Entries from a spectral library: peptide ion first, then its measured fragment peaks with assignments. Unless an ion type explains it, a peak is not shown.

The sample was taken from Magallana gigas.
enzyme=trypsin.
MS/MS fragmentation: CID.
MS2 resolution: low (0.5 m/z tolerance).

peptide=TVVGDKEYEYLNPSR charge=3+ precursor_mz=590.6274
173.1 2 <a(2)+>;
359.3 15 <y(3)+>;
360.3 2 <y(3)+ isotope>;
375.4 3 <y(6)++>;
473.4 20 <y(4)+>;
474.3 3 <y(4)+ isotope>;
511.5 3 <b(9)++>;
649.3 13 <b(11)++>;
706.6 14 <b(12)++>;
736.1 16 <y(12)++>;
749.5 5 <y(6)+>;
785.7 100 <y(13)++>;
1021.5 3 <b(9)+>;
1184.5 3 <b(10)+>
Confidence in the match: almost certain, 99%

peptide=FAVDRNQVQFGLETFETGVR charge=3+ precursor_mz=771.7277
331.3 23 <y(3)+>;
432.4 24 <y(4)+>;
530.0 19 <b(9)++>;
561.5 42 <y(5)+>;
562.4 11 <y(5)+ isotope>;
603.4 15 <b(10)++>;
632.1 21 <b(11)++>;
688.5 71 <b(12)++>;
708.4 51 <y(6)+>;
709.5 19 <y(6)+ isotope>;
753.2 100 <b(13)++>;
803.6 64 <b(14)++>;
809.5 52 <y(7)+>;
810.5 10 <y(7)+ isotope>;
877.2 44 <b(15)++>;
938.4 55 <y(8)+>;
939.4 14 <y(8)+ isotope>;
941.7 63 <b(16)++>;
991.9 38 <b(17)++>;
1011.7 14 <b(18)-H2O++>;
1020.7 43 <b(18)++>;
1051.6 19 <y(9)+>;
1058.5 19 <b(9)+>;
1070.2 79 <b(19)++>;
1108.5 18 <y(10)+>
Confidence in the match: almost certain, 99%

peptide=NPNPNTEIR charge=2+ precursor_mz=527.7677
175.2 6 <y(1)+>;
195.2 12 <b(2)-NH3+>;
212.2 20 <b(2)+>;
288.3 23 <y(2)+>;
308.2 6 <b(3)-H2O+>;
309.2 15 <b(3)-NH3+>;
326.2 8 <b(3)+>;
365.4 11 <y(6)++>;
399.2 7 <y(3)-H2O+>;
417.4 5 <y(3)+>;
422.3 44 <y(7)++>;
470.9 77 <y(8)++>;
500.4 9 <y(4)-H2O+>;
518.8 58 <precursor-H2O++>;
632.4 5 <y(5)+>;
729.5 100 <y(6)+>;
730.5 17 <y(6)+ isotope>;
749.4 3 <b(7)-H2O+>;
750.4 6 <b(7)-NH3+>;
767.3 13 <b(7)+>;
768.4 2 <b(7)+ isotope>;
826.5 3 <y(7)-NH3+>;
843.5 15 <y(7)+>;
844.6 2 <y(7)+ isotope>
Confidence in the match: almost certain, 99%

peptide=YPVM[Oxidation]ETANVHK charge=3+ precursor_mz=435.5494
136.1 10 <imm(Y)>;
147.2 4 <y(1)+>;
261.0 4 <b(2)+>;
335.3 13 <y(6)++>;
360.1 9 <b(3)+ or b(6)-H2O++>;
381.3 29 <y(10)+++>;
405.0 12 <b(7)++>;
473.4 9 <y(8)++>;
497.3 13 <y(4)+>;
522.9 41 <y(9)++>;
568.4 7 <y(5)+>;
571.5 100 <y(10)++>;
636.4 6 <b(5)+>;
737.4 3 <b(6)+>
Confidence in the match: almost certain, 99%

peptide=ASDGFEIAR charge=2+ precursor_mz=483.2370
159.1 4 <b(2)+>;
175.1 5 <y(1)+>;
246.2 11 <y(2)+ or a(3)+>;
303.2 3 <a(4)+>;
331.2 4 <b(4)+>;
359.3 14 <y(3)+>;
474.1 100 <precursor-H2O++>;
607.2 5 <b(6)+>;
635.5 12 <y(5)+>;
692.5 20 <y(6)+>;
702.4 8 <b(7)-H2O+>;
703.4 3 <b(7)-H2O+ isotope>;
720.4 6 <b(7)+>;
773.4 4 <b(8)-H2O+>;
791.4 3 <b(8)+>;
807.5 39 <y(7)+>
Confidence in the match: almost certain, 99%